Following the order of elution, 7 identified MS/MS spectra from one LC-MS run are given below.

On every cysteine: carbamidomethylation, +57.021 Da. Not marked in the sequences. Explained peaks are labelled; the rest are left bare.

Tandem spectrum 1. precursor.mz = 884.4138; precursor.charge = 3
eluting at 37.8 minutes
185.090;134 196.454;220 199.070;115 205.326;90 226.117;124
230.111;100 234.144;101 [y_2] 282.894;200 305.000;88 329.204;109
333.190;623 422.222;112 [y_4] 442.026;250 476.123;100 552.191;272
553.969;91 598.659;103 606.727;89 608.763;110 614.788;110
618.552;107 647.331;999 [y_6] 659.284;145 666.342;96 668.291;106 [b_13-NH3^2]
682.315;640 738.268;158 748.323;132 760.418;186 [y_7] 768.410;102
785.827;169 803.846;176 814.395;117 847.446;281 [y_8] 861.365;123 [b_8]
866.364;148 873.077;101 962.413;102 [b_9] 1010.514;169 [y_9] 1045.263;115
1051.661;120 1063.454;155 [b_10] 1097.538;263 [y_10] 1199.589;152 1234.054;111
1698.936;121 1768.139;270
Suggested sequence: ERSESSANTTSTTTTSYSLPQTSSK
Estimated confidence: 90%
Other candidates: -
Observed mass: 2650.220 Da

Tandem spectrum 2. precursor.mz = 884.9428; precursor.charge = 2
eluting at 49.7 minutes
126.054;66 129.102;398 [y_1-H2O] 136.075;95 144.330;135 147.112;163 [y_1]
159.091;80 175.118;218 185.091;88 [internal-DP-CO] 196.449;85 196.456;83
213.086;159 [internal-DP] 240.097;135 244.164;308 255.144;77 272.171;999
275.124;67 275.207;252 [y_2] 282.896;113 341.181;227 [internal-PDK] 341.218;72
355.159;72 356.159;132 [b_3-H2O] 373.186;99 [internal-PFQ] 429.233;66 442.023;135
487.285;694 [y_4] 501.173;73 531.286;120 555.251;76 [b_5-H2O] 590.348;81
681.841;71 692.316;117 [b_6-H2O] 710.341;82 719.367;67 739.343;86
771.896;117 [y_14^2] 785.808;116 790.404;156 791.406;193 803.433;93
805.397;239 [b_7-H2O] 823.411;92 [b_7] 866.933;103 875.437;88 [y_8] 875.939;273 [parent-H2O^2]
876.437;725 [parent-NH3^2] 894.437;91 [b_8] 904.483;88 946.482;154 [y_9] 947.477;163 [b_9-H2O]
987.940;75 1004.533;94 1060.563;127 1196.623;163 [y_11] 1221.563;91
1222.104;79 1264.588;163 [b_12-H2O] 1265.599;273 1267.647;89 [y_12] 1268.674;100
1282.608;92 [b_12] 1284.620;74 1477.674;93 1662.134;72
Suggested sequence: EPFQAHLAATTDPDKK
Estimated confidence: 99%
Other candidates: -
Observed mass: 1767.871 Da

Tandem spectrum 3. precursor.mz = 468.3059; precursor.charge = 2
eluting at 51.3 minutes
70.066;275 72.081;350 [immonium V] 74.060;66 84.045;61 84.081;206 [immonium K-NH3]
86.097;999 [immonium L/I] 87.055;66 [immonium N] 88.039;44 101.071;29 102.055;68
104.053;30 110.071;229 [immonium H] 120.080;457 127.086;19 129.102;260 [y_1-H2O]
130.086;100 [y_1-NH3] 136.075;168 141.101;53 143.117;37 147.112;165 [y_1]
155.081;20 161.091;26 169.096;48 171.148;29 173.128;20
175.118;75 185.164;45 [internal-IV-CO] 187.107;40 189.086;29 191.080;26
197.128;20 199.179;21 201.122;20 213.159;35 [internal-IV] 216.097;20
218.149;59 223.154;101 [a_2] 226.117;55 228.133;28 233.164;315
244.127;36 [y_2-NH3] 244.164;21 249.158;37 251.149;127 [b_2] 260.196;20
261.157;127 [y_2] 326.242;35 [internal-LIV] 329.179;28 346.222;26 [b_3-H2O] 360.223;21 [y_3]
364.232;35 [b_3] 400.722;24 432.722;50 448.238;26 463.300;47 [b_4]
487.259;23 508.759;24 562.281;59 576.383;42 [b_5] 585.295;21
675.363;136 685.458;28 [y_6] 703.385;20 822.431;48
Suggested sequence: HLIVLVNK
Estimated confidence: 99%
Other candidates: -
Observed mass: 934.597 Da
Probable second peptide in the scan: LFLNTEAK [z=2] - y_2 = 218.149, y_4 = 448.238, y_5 = 562.281, y_6 = 675.363, y_7 = 822.431

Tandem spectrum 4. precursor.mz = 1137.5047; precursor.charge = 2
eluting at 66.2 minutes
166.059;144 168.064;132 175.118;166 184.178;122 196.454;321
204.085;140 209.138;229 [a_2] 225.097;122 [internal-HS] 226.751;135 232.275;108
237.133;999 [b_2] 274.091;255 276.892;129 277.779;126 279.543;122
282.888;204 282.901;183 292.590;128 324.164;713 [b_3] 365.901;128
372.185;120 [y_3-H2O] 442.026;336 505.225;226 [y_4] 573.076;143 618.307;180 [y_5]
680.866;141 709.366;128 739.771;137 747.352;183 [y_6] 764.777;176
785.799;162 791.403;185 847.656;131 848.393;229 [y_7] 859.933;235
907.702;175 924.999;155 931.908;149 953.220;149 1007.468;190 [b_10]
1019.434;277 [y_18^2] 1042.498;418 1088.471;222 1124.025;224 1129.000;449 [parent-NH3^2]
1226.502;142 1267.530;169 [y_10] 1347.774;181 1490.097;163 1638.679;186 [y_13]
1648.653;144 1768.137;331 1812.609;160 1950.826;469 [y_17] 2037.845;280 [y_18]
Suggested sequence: VHSPSGALEECCVTEIDQDK
Estimated confidence: 90%
Other candidates: -
Observed mass: 2272.995 Da

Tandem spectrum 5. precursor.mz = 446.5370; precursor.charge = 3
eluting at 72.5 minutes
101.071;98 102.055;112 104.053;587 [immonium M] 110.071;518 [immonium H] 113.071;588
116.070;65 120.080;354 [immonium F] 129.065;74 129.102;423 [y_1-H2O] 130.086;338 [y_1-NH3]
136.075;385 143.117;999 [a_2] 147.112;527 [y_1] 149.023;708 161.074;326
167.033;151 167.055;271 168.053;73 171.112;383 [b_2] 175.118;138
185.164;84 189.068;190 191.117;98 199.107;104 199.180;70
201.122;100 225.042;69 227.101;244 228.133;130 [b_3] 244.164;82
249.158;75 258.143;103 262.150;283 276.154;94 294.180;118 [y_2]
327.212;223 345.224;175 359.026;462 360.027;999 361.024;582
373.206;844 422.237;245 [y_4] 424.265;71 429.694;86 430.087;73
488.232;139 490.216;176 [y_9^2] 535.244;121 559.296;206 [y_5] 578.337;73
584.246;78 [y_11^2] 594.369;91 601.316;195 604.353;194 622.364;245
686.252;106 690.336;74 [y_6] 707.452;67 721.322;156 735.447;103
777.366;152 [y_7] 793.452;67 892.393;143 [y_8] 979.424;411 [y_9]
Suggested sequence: VAGMSDSMHGAFK
Estimated confidence: 99%
Other candidates: -
Observed mass: 1336.589 Da

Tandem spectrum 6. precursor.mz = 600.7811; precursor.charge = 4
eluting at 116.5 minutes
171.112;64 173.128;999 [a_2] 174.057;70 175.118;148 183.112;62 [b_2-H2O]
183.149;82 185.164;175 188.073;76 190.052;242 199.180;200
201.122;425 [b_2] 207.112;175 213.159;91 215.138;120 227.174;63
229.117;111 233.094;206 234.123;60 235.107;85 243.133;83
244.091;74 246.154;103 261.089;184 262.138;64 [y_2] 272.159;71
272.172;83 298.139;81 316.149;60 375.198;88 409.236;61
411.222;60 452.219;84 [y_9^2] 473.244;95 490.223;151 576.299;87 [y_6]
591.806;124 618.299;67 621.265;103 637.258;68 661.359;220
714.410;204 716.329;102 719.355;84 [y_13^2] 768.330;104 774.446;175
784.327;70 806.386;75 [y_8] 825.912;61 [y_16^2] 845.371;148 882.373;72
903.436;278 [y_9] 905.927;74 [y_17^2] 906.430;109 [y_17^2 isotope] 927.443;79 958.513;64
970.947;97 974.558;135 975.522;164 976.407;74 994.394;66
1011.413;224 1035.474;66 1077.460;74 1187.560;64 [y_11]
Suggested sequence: SIMEECGGVHIHFPTEGSGIDK
Estimated confidence: 90%
Other candidates: -
Observed mass: 2399.095 Da

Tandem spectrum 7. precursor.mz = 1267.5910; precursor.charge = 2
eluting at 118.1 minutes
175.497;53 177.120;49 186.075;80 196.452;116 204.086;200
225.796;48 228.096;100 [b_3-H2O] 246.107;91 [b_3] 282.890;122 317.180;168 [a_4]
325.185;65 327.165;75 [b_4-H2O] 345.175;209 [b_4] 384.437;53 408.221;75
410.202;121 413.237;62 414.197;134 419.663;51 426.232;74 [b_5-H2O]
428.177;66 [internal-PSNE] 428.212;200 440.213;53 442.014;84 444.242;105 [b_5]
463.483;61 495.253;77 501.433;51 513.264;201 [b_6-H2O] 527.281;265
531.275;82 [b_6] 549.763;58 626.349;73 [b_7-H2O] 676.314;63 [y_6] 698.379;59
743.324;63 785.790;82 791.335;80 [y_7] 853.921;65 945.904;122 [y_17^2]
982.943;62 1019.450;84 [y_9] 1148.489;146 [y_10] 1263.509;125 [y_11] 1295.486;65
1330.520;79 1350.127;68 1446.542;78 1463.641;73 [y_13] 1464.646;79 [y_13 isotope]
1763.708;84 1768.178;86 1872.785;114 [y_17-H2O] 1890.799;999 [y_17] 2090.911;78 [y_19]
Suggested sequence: STGVVSIPSNESLDELDDDDLGEK
Estimated confidence: 90%
Other candidates: -
Observed mass: 2533.167 Da

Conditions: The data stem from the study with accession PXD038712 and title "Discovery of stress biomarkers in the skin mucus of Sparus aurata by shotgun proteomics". Species sampled: Sparus aurata. Sample conditions: material: skin mucus; treatment: hypoxia. The proteins had been digested by trypsin. Instrument = Q Exactive.